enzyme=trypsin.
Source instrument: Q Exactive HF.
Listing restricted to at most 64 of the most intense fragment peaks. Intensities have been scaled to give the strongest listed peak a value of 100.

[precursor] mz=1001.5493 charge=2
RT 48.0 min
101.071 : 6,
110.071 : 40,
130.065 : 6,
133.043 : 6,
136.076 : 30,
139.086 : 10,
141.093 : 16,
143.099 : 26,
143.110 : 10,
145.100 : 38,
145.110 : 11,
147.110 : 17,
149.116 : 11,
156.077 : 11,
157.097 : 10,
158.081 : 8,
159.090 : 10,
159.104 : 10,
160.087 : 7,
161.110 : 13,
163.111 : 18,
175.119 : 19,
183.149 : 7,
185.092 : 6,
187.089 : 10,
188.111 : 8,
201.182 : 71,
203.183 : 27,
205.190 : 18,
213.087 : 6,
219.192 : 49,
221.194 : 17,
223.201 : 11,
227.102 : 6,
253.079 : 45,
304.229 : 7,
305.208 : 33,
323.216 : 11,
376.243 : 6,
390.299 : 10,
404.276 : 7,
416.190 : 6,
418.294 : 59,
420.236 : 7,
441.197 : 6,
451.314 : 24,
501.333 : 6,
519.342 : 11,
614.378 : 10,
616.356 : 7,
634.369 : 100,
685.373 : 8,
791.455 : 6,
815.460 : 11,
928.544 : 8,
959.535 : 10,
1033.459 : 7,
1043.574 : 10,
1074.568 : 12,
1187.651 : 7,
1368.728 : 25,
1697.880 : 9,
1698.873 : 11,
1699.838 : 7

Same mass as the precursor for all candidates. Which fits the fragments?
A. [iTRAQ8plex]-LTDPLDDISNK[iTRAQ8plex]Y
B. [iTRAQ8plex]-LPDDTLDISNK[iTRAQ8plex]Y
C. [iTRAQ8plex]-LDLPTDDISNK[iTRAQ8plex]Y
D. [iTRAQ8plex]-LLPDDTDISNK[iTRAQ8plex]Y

Choice A ([iTRAQ8plex]-LTDPLDDISNK[iTRAQ8plex]Y). How many b and y ions match? 11 for A, 8 for B, 8 for C and 8 for D.

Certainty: secure
Matched peaks:
| m/z | ion |
|---|---|
| 614.378 | y2 |
| 815.460 | y4 |
| 928.544 | y5 |
| 1043.574 | y6 |
| 1368.728 | y9 |
| 418.294 | b1 |
| 519.342 | b2 |
| 634.369 | b3 |
| 959.535 | b6 |
| 1074.568 | b7 |
| 1187.651 | b8 |
| 501.333 | b2-H2O |
| 616.356 | b3-H2O |
| 390.299 | a1 |
| 441.197 | int(DPLD) |
| 136.076 | imm(Y) |